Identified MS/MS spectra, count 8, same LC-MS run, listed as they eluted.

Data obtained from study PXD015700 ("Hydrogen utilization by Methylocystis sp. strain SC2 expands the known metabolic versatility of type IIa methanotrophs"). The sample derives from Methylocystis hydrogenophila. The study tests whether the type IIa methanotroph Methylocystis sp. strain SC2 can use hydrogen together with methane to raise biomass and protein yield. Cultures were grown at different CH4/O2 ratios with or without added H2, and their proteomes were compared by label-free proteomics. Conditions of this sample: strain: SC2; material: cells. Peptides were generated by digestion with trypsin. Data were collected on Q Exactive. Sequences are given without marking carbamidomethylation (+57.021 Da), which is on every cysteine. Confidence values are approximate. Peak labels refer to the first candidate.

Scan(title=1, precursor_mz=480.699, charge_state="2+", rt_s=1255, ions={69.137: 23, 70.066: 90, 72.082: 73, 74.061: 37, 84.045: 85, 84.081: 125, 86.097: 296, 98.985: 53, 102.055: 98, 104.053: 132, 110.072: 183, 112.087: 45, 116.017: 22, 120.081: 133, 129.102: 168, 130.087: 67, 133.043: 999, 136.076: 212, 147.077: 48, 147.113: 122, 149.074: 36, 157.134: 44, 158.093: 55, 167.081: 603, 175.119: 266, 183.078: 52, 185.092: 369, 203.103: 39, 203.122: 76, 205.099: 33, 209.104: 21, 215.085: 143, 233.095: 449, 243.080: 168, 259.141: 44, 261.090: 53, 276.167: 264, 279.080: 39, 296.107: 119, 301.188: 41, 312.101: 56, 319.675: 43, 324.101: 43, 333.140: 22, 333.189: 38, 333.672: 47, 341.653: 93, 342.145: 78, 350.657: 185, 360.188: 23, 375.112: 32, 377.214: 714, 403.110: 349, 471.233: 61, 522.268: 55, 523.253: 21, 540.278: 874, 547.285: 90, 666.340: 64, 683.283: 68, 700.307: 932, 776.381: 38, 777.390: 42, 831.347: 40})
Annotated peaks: 74.061 -> T immonium; 84.045 -> E-18 immonium; 102.055 -> a1; 104.053 -> M immonium; 112.087 -> R-17 immonium; 133.043 -> C(cam) immonium; 136.076 -> Y immonium; 158.093 -> y1-17; 175.119 -> y1; 185.092 -> int. TT-18; 203.103 -> int. TT; 233.095 -> a2; 243.080 -> b2-18; 259.141 -> y2-17; 261.090 -> b2; 276.167 -> y2; 296.107 -> int. CY-28; 324.101 -> int. CY; 341.653 -> y5-18(2+); 342.145 -> y5-17(2+); 350.657 -> y5(2+); 360.188 -> y3-17; 377.214 -> y3; 403.110 -> b3-18; 522.268 -> y4-18; 523.253 -> y4-17; 540.278 -> y4; 683.283 -> y5-17; 700.307 -> y5; 831.347 -> y6
Top candidate: EMCYTTR
Posterior probability: 99%
Calculated monoisotopic mass: 959.3841 Da | Share of listed intensity explained: 70% | Observed mass: 959.383 Da

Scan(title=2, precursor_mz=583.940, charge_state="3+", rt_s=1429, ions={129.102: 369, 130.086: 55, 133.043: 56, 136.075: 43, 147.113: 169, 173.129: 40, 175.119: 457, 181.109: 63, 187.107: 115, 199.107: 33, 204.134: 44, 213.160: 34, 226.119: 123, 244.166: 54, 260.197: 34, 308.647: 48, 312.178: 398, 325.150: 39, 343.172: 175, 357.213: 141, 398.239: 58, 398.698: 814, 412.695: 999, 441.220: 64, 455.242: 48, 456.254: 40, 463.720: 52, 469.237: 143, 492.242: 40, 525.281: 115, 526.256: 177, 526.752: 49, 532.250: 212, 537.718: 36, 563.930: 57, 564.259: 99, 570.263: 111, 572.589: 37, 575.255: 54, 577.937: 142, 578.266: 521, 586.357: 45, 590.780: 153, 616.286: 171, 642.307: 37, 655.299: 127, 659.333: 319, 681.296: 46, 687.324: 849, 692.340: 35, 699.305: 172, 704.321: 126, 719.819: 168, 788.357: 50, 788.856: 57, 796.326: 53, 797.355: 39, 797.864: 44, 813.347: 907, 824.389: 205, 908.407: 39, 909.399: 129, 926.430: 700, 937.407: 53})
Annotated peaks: 133.043 -> C(cam) immonium; 175.119 -> y1; 308.647 -> b5(2+); 312.178 -> y2; 343.172 -> b3; 412.695 -> b7(2+); 441.220 -> y3; 456.254 -> b4; 463.720 -> y7(2+); 469.237 -> b8(2+); 526.256 -> b9(2+); 532.250 -> y8(2+); 570.263 -> y4; 577.937 -> p-18(3+); 578.266 -> p-17(3+); 590.780 -> b10(2+); 616.286 -> b5; 655.299 -> b11(2+); 659.333 -> a6; 681.296 -> y5-18; 687.324 -> b6; 699.305 -> y5; 704.321 -> y11(2+); 719.819 -> b12(2+); 788.357 -> b13(2+); 788.856 -> b13(2+) 13C; 796.326 -> y6-17; 797.355 -> y13(2+); 797.864 -> y13(2+) 13C; 813.347 -> y6; 824.389 -> b7; 909.399 -> y7-17; 926.430 -> y7
Top candidate: RADLCAHLNEEEHR
Posterior probability: 99%
Calculated monoisotopic mass: 1748.8013 Da | Share of listed intensity explained: 73% | Source protein: Glycosyltransferase (F7D13_14425, A0ABX6EK20) | Observed mass: 1748.798 Da

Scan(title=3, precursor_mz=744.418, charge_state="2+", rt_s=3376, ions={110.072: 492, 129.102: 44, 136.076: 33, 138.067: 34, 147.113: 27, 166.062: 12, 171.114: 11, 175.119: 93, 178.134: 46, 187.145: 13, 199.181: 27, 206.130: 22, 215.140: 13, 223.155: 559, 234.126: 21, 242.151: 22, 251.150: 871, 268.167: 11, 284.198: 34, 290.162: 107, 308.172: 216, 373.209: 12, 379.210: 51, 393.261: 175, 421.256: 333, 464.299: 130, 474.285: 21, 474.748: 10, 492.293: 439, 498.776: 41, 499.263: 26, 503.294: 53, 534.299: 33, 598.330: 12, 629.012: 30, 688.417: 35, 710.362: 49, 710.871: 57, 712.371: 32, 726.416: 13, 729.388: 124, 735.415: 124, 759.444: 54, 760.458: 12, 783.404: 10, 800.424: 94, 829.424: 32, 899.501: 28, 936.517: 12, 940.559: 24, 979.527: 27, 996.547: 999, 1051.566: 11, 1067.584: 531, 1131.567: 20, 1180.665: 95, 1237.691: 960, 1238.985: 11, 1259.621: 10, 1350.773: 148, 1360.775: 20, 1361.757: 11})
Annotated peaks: 110.072 -> H immonium; 171.114 -> int. LG; 175.119 -> y1; 187.145 -> int. TL-28; 215.140 -> int. TL; 223.155 -> a2; 242.151 -> int. GIA; 251.150 -> b2; 268.167 -> int. APV; 284.198 -> int. LGI; 290.162 -> b3-18; 308.172 -> b3; 393.261 -> a4; 421.256 -> b4; 464.299 -> a5; 474.285 -> b5-18; 492.293 -> b5; 498.776 -> y9(2+); 503.294 -> y4; 534.299 -> y10(2+); 688.417 -> b7; 729.388 -> y6; 735.415 -> p-18(2+); 759.444 -> b8; 783.404 -> y7-17; 800.424 -> y7; 899.501 -> y8; 979.527 -> y9-17; 996.547 -> y9; 1067.584 -> y10; 1180.665 -> y11; 1237.691 -> y12; 1350.773 -> y13
Top candidate: HLGIAPVAPETLNR
Posterior probability: 99%
Calculated monoisotopic mass: 1486.8256 Da | Share of listed intensity explained: 91% | Source protein: Glycosyl transferase family 36 (EHO51_07350, A0A3G8M6X2) | Observed mass: 1486.821 Da

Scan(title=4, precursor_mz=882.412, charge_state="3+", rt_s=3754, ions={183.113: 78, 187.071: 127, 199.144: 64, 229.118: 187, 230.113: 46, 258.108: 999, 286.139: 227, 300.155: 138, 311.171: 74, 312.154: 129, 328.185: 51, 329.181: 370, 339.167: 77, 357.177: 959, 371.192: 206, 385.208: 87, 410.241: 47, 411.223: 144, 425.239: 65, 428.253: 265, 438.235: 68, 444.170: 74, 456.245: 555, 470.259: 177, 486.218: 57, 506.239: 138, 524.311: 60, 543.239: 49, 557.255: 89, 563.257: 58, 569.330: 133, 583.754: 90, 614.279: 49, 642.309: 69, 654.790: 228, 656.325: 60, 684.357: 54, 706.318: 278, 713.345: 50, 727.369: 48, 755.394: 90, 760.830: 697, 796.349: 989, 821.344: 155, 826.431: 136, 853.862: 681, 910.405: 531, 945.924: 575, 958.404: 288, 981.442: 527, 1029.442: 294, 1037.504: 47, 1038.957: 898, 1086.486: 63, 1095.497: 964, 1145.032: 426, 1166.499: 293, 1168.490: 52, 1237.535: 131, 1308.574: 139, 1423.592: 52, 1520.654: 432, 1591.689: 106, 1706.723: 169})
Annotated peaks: 187.071 -> int. GE; 199.144 -> int. VV; 229.118 -> int. EV; 230.113 -> a3; 258.108 -> b3; 286.139 -> int. GEV; 300.155 -> int. IDA; 328.185 -> int. EVV; 329.181 -> a4; 339.167 -> b4-18; 357.177 -> b4; 371.192 -> int. IDAA; 385.208 -> int. GEVV; 428.253 -> a5; 438.235 -> b5-18; 456.245 -> b5; 506.239 -> y4; 563.257 -> int. PDAAHA; 569.330 -> b6; 583.754 -> y10(2+); 654.790 -> y12(2+); 684.357 -> b7; 706.318 -> y6; 755.394 -> b8; 760.830 -> y14(2+); 796.349 -> y15(2+); 821.344 -> y7; 826.431 -> b9; 853.862 -> y16(2+); 910.405 -> y17(2+); 945.924 -> y18(2+); 958.404 -> y8; 981.442 -> y19(2+); 1029.442 -> y9; 1038.957 -> y20(2+); 1086.486 -> y21-18(2+); 1095.497 -> y21(2+); 1145.032 -> y22(2+); 1166.499 -> y10; 1237.535 -> y11; 1308.574 -> y12; 1423.592 -> y13; 1520.654 -> y14; 1591.689 -> y15; 1706.723 -> y16
Top candidate: AGEVVIDAAIDAPDAAHAHDAEAMER
Posterior probability: 99%
Calculated monoisotopic mass: 2644.2187 Da | Share of listed intensity explained: 91% | Observed mass: 2644.214 Da

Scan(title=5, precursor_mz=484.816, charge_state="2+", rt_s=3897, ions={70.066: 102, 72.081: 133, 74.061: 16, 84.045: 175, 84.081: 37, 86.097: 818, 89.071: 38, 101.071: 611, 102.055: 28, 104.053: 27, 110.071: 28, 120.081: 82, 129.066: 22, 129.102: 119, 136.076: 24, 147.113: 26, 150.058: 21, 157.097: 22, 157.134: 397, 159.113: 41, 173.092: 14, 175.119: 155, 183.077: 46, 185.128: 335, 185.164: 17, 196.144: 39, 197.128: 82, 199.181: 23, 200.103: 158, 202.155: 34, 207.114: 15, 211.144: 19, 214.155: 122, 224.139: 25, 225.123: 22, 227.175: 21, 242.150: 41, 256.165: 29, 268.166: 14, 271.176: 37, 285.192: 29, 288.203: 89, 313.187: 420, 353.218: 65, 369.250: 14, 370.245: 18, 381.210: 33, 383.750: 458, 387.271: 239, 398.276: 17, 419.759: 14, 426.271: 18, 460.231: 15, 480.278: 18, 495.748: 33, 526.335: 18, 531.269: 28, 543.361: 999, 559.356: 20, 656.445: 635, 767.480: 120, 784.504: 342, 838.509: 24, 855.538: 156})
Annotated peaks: 72.081 -> V immonium; 84.045 -> Q-17 immonium; 86.097 -> L/I immonium; 101.071 -> Q immonium; 129.102 -> int. GV-28; 157.097 -> int. GV; 157.134 -> a2; 175.119 -> y1; 185.128 -> b2; 200.103 -> int. AQ; 214.155 -> int. QI-28; 242.150 -> int. QI; 256.165 -> int. GVV; 271.176 -> y2-17; 285.192 -> a3; 288.203 -> y2; 313.187 -> b3; 369.250 -> int. IGVV; 370.245 -> y3-17; 387.271 -> y3; 398.276 -> a4; 419.759 -> y8-17(2+); 426.271 -> b4; 526.335 -> y5-17; 543.361 -> y5; 656.445 -> y6; 767.480 -> y7-17; 784.504 -> y7; 838.509 -> y8-17; 855.538 -> y8
Top candidate: LAQIGVVLR
Posterior probability: 99%
Calculated monoisotopic mass: 967.6179 Da | Share of listed intensity explained: 80% | Observed mass: 967.617 Da

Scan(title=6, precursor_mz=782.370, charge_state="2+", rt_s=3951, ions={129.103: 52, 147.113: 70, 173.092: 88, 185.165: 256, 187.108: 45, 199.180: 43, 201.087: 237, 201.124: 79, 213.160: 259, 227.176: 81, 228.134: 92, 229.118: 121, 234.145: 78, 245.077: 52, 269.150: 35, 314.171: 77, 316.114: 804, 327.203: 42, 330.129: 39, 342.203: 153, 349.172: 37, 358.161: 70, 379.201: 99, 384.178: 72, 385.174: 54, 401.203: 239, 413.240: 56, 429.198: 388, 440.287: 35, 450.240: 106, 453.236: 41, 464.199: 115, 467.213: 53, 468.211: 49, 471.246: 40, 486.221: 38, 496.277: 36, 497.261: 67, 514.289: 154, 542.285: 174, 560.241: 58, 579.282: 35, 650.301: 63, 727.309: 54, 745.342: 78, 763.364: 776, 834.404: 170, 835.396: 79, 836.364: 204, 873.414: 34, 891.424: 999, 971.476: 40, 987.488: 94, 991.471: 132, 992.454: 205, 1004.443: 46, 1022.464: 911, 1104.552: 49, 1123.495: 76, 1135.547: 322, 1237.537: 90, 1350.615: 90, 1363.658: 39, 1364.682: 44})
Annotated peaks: 129.103 -> y1-18; 147.113 -> y1; 173.092 -> a2; 199.180 -> int. LL-28; 201.087 -> b2; 201.124 -> int. DL-28; 227.176 -> int. LL; 229.118 -> int. DL; 245.077 -> int. ED; 316.114 -> b3; 342.203 -> int. DLL; 358.161 -> int. EDL; 379.201 -> y3; 385.174 -> int. APSE; 401.203 -> a4; 429.198 -> b4; 450.240 -> y4; 471.246 -> int. EDLL; 486.221 -> int. PSEAT; 514.289 -> a5; 542.285 -> b5; 579.282 -> y5; 763.364 -> y7; 834.404 -> y8; 873.414 -> y9-18; 891.424 -> y9; 1022.464 -> y10; 1135.547 -> y11; 1363.658 -> y13
Top candidate: AEDLLMGAPSEATMK
Posterior probability: 99%
Calculated monoisotopic mass: 1562.7320 Da | Share of listed intensity explained: 69% | Source protein: Aspartate--tRNA(Asp/Asn) ligase (aspS, A0A9W6LR91) | Observed mass: 1562.725 Da

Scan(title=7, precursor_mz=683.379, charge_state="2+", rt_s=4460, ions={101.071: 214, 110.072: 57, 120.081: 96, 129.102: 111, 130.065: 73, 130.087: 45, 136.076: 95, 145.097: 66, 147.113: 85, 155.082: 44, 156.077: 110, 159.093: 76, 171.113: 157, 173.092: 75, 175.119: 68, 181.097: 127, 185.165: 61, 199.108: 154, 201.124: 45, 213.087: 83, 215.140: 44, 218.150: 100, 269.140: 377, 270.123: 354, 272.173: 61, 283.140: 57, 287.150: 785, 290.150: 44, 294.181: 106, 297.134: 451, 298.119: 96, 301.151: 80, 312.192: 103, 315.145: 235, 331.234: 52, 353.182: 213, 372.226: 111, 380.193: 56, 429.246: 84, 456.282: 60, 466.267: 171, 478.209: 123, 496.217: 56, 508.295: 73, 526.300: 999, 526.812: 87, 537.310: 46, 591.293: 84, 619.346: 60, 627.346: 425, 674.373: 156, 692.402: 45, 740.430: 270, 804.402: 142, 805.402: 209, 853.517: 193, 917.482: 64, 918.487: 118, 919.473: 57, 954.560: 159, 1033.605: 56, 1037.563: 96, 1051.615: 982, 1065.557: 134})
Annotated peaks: 101.071 -> a1; 129.102 -> y1-18; 130.087 -> y1-17; 147.113 -> y1; 155.082 -> int. PG; 159.093 -> W immonium; 171.113 -> int. PT-28; 181.097 -> int. PT-18; 199.108 -> int. PT; 201.124 -> y2-17; 215.140 -> int. TL; 218.150 -> y2; 283.140 -> int. GPGA; 287.150 -> a2; 294.181 -> int. PTL-18; 297.134 -> b2-18; 298.119 -> b2-17; 312.192 -> int. PTL; 315.145 -> b2; 353.182 -> int. TPGP; 372.226 -> y4; 380.193 -> int. PGPGA; 429.246 -> y5; 496.217 -> b4-17; 526.300 -> y6; 619.346 -> y12(2+); 627.346 -> y7; 674.373 -> p-18(2+); 740.430 -> y8; 853.517 -> y9; 954.560 -> y10; 1033.605 -> y11-18; 1051.615 -> y11
Top candidate: QWPTLITPGPGAK
Posterior probability: 99%
Calculated monoisotopic mass: 1364.7452 Da | Share of listed intensity explained: 68% | Observed mass: 1364.743 Da

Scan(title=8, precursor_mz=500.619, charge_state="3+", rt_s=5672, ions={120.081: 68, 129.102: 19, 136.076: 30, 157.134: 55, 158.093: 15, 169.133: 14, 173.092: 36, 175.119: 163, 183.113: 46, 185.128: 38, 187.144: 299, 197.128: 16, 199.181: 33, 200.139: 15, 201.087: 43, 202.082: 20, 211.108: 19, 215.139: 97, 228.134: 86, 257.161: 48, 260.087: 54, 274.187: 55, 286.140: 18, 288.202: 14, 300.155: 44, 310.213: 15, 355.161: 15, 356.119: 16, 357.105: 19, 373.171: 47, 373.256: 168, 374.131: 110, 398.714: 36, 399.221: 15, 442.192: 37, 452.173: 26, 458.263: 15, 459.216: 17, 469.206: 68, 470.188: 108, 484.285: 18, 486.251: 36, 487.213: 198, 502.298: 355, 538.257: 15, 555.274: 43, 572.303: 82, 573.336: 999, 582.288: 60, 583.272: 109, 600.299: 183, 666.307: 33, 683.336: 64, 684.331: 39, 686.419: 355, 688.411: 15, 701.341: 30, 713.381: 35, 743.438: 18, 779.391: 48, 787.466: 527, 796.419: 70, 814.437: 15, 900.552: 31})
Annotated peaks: 157.134 -> int. IA-28; 158.093 -> y1-17; 173.092 -> int. AE-28; 175.119 -> y1; 185.128 -> int. IA; 187.144 -> int. IT-28; 197.128 -> int. IT-18; 200.139 -> a2; 201.087 -> int. AE; 202.082 -> int. NS; 211.108 -> b2-17; 215.139 -> int. IT; 228.134 -> b2; 257.161 -> y2-17; 260.087 -> int. SGD; 274.187 -> y2; 286.140 -> int. GDL; 300.155 -> int. AEV; 355.161 -> b4-17; 373.171 -> int. SGDL; 373.256 -> y3; 374.131 -> int. NSGD; 399.221 -> int. GDLI; 459.216 -> a5; 469.206 -> b5-18; 470.188 -> b5-17; 484.285 -> y4-18; 487.213 -> b5; 502.298 -> y4; 572.303 -> a6; 573.336 -> y5; 582.288 -> b6-18; 583.272 -> b6-17; 600.299 -> b6; 686.419 -> y6; 713.381 -> b7; 787.466 -> y7; 796.419 -> b8-18; 814.437 -> b8; 900.552 -> y8
Top candidate: INSGDLITIAEVVR
Posterior probability: 99%
Calculated monoisotopic mass: 1498.8355 Da | Share of listed intensity explained: 87% | Observed mass: 1498.835 Da